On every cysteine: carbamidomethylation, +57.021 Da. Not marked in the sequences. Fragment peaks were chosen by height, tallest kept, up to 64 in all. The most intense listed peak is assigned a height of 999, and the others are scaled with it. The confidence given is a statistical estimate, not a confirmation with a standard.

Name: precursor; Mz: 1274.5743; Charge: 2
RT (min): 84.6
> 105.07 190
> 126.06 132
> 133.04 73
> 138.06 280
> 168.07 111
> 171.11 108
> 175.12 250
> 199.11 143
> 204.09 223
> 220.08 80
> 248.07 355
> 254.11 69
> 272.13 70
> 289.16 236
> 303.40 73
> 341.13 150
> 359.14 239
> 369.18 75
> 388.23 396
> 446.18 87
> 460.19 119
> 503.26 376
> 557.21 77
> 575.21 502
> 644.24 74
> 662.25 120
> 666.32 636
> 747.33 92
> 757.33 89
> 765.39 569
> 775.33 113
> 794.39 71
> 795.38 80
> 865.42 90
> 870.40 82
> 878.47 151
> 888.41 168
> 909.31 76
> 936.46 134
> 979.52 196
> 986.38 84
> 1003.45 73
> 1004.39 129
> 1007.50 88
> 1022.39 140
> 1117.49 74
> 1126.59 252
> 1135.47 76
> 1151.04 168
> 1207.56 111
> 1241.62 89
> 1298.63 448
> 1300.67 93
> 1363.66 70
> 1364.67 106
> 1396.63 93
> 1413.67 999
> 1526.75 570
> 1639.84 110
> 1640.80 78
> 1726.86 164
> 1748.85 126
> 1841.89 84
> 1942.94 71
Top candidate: SCPTCTDSLLN(deam)GDFTIVYDVNR
How sure: 99%
PTMs: deamidation on N11
Mass error: +3.3 ppm
Share of listed intensity explained: 73%
Bonds covered: 19 of 21
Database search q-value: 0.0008
Measured neutral mass: 2547.134 Da
Marked peaks:
> 105.07 190 unassigned
> 126.06 132 unassigned
> 133.04 73 imm. C(cam)
> 138.06 280 unassigned
> 168.07 111 unassigned
> 171.11 108 PT-CO internal
> 175.12 250 y1
> 199.11 143 PT internal
> 204.09 223 unassigned
> 220.08 80 a2
> 248.07 355 b2
> 254.11 69 unassigned
> 272.13 70 y2-NH3
> 289.16 236 y2
> 303.40 73 unassigned
> 341.13 150 CPT-H2O internal
> 359.14 239 CPT internal
> 369.18 75 unassigned
> 388.23 396 y3
> 446.18 87 b4
> 460.19 119 PTCT internal
> 503.26 376 y4
> 557.21 77 unassigned
> 575.21 502 PTCTD internal
> 644.24 74 unassigned
> 662.25 120 PTCTDS internal
> 666.32 636 y5
> 747.33 92 unassigned
> 757.33 89 unassigned
> 765.39 569 y6
> 775.33 113 unassigned
> 794.39 71 unassigned
> 795.38 80 unassigned
> 865.42 90 unassigned
> 870.40 82 unassigned
> 878.47 151 y7
> 888.41 168 unassigned
> 909.31 76 b8
> 936.46 134 unassigned
> 979.52 196 y8
> 986.38 84 unassigned
> 1003.45 73 unassigned
> 1004.39 129 b9-H2O
> 1007.50 88 unassigned
> 1022.39 140 b9
> 1117.49 74 unassigned
> 1126.59 252 y9
> 1135.47 76 b10
> 1151.04 168 y20++
> 1207.56 111 unassigned
> 1241.62 89 y10
> 1298.63 448 y11
> 1300.67 93 unassigned
> 1363.66 70 unassigned
> 1364.67 106 unassigned
> 1396.63 93 y12-NH3
> 1413.67 999 y12
> 1526.75 570 y13
> 1639.84 110 y14
> 1640.80 78 unassigned
> 1726.86 164 y15
> 1748.85 126 unassigned
> 1841.89 84 y16
> 1942.94 71 y17

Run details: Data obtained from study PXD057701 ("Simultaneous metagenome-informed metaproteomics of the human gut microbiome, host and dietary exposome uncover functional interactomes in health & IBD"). Species listed for the study: Homo sapiens and Mus musculus. The protease used was trypsin. Fragmentation mode: HCD.